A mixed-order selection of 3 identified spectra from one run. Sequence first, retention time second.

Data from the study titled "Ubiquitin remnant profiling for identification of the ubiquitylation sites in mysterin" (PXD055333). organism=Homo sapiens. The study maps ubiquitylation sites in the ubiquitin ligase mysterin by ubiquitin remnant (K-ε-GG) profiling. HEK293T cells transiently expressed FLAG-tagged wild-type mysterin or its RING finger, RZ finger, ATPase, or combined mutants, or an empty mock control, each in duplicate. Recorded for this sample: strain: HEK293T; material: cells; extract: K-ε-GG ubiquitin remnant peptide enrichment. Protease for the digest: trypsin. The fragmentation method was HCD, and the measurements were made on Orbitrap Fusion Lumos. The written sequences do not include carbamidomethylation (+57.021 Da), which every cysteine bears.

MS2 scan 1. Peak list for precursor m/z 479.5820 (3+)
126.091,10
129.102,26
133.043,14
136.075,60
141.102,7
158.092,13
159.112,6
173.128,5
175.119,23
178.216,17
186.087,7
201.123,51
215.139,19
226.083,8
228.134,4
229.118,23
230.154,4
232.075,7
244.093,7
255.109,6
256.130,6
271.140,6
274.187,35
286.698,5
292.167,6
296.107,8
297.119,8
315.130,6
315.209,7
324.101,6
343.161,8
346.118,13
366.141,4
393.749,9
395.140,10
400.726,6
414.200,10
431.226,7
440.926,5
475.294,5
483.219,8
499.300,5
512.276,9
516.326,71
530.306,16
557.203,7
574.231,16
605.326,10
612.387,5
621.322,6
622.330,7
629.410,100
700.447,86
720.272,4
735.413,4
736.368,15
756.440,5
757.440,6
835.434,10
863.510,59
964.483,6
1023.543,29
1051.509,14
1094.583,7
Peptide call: VENACYALK(gg)VR
Confidence: 0.99
Identified fragments: 133.043 is imm(C(cam)); 136.075 is imm(Y); 158.092 is y1-17; 175.119 is y1; 186.087 is int. NA; 201.123 is a2; 226.083 is int. EN-18; 229.118 is b2; 232.075 is int. AC; 244.093 is int. EN; 274.187 is y2; 296.107 is int. CY-28; 297.119 is int. ENA-18; 315.130 is int. ENA; 315.209 is y4^2; 324.101 is int. CY; 343.161 is b3; 346.118 is int. NAC; 395.140 is int. ACY; 414.200 is b4; 499.300 is y3-17; 512.276 is y7^2; 516.326 is y3; 557.203 is b5-17; 574.231 is b5; 612.387 is y4-17; 629.410 is y4; 700.447 is y5; 720.272 is b6-17; 863.510 is y6; 1023.543 is y7; 1094.583 is y8
RT: 48.4 min

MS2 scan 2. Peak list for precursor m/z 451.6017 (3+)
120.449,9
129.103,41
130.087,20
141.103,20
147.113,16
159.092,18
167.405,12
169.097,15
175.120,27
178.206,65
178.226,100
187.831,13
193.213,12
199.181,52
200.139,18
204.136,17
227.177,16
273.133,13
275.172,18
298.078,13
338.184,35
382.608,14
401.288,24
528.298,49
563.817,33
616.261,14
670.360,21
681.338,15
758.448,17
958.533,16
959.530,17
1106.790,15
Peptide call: IIAPAEQK(gg)IAGK
Confidence: 0.99
Identified fragments: 129.103 is y1-18; 130.087 is y1-17; 147.113 is y1; 199.181 is a2; 204.136 is y2; 227.177 is b2; 275.172 is y3; 528.298 is y9^2; 563.817 is y10^2; 758.448 is y6; 958.533 is y8; 959.530 is y8 M+1
RT: 47.8 min

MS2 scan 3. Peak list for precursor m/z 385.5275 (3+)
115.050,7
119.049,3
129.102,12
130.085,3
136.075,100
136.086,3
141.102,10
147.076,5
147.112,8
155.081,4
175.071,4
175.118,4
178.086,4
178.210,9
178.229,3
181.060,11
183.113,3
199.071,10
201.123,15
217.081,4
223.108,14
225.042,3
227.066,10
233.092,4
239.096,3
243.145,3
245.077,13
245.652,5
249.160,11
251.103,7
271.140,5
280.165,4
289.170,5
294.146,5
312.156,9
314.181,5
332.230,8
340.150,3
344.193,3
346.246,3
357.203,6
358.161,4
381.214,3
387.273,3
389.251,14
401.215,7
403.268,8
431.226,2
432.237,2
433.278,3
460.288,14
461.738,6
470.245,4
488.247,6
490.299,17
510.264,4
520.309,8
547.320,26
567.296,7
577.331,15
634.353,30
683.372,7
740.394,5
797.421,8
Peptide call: EDIYSSAK(gg)K
Confidence: 0.99
Identified fragments: 129.102 is y1-18; 130.085 is y1-17; 136.075 is imm(Y); 147.076 is int. SS-28; 147.112 is y1; 175.071 is int. SS; 217.081 is a2; 223.108 is int. YS-28; 227.066 is b2-18; 233.092 is int. YS-18; 245.077 is b2; 251.103 is int. YS; 314.181 is int. AK(gg); 340.150 is b3-18; 358.161 is b3; 389.251 is y2; 401.215 is int. SAK(gg); 460.288 is y3; 488.247 is int. SSAK(gg); 547.320 is y4; 634.353 is y5; 797.421 is y6
RT: 36.7 min